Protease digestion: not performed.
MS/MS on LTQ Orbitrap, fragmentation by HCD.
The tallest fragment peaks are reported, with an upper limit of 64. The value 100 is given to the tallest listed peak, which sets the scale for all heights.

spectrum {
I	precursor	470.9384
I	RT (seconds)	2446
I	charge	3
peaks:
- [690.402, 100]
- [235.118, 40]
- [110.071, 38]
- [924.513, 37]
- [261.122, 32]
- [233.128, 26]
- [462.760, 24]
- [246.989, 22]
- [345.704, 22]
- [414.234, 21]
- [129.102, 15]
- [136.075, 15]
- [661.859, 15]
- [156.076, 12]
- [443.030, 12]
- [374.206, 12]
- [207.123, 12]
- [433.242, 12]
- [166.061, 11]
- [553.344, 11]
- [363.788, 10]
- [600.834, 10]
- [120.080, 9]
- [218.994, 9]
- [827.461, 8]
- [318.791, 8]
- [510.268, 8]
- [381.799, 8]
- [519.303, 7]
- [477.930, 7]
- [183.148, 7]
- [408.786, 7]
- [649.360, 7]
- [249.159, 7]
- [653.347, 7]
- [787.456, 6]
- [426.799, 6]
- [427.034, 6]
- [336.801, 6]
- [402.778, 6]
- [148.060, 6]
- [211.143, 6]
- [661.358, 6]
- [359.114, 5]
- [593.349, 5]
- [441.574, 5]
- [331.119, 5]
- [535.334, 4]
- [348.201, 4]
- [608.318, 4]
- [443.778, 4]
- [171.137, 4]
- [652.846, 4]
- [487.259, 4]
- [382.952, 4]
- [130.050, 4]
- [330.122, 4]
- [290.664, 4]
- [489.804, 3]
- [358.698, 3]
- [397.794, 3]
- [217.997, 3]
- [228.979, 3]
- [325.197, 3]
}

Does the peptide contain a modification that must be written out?
No reportable modification.

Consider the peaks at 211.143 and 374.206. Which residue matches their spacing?
The distance between the peaks is 163.063, which fits the residue mass of tyrosine (Y), 163.063.

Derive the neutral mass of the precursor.
By the relation M = (m/z − 1.00728) × 3, M is 1409.793 Da.

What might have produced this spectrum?
LPYLPHPARPLH, probability 0.99

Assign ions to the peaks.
{"110.071": "H immonium", "136.075": "Y immonium", "156.076": "y1+", "183.148": "a2+", "207.123": "int. PH-CO", "211.143": "b2+", "233.128": "int. PY-CO", "235.118": "int. PH", "261.122": "int. PY", "325.197": "int. PAR", "345.704": "y6++", "348.201": "y3-H2O+", "374.206": "b3+", "414.234": "y7++", "433.242": "y11+++", "462.760": "y8++", "519.303": "y9++", "535.334": "int. PARPL", "593.349": "y5+", "600.834": "y10++", "608.318": "int. PYLPH", "649.360": "y11++", "690.402": "y6+", "827.461": "y7+", "924.513": "y8+"}